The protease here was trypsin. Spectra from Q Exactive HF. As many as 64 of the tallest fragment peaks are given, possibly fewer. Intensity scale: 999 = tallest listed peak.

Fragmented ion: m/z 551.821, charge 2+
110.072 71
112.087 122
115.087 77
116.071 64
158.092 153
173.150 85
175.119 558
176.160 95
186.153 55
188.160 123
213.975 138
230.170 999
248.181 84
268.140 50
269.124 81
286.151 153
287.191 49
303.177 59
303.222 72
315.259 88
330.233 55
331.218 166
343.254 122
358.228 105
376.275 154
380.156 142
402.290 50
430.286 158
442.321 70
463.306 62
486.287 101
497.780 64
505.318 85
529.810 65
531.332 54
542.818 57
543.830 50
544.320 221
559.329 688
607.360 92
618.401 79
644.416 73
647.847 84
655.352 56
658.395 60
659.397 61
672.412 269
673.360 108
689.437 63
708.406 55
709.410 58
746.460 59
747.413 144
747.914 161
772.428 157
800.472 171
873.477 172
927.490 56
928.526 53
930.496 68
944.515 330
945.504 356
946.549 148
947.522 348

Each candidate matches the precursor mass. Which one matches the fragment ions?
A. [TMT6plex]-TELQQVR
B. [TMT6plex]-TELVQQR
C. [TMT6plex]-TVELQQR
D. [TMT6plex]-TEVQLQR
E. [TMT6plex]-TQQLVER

C
How many b and y ions match? 4 for A, 7 for B, 11 for C, 8 for D and 4 for E.

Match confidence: secure
Annotation: {"230.17": "tag ion", "559.33": "b3", "175.12": "y1", "672.41": "b4", "544.32": "y4", "800.47": "b5", "331.22": "b1", "430.29": "b2", "772.43": "y6", "286.15": "y2-NH3", "158.09": "y1-NH3", "112.09": "imm R-NH3", "673.36": "y5", "644.42": "a4", "303.22": "a1", "303.18": "y2", "542.82": "parent-H2O++", "655.35": "y5-H2O", "531.33": "a3", "928.53": "b6", "402.29": "a2"}